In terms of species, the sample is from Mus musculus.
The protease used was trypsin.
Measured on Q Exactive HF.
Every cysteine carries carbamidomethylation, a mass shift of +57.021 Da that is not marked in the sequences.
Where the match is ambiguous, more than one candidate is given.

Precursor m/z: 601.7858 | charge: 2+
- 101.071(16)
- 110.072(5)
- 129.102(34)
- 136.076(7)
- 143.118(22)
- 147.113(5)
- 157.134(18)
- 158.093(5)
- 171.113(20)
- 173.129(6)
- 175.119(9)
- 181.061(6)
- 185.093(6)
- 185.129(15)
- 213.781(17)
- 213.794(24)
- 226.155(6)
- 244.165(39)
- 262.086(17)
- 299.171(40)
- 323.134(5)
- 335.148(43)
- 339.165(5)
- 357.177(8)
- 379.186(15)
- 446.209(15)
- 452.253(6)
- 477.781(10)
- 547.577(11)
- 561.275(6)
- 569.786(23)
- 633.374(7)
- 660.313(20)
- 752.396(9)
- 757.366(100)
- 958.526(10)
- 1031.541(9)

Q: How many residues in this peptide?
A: Residues: 10.

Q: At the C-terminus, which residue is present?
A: Residue: arginine (R).

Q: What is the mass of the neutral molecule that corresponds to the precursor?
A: It is 1201.557 Da, since (m/z − 1.00728) × 2 gives that value.

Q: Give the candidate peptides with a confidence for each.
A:
* ALNM(ox)PPLDCR, probability 0.99

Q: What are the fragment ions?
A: a2 at 157.134 | y1-NH3 at 158.093 | y1 at 175.119 | b2 at 185.129 | internal NM(ox) at 262.086 | b3 at 299.171 | y2 at 335.148 | y6^2+ at 379.186 | b4 at 446.209 | precursor-CH4SO^2+ at 569.786 | y5 at 660.313 | y6 at 757.366

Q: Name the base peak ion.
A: The peak at m/z 757.366 is y6: the last 6 residues (PPLDCR), charge 1+.

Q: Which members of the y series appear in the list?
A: y1, y2, y5 and y6.

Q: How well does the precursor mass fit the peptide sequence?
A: We calculate m/z 601.7865, so the error is -1.1 ppm.

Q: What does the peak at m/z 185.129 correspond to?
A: You are looking at b2 at m/z 185.129, which corresponds to the first 2 residues (AL), charge 1+.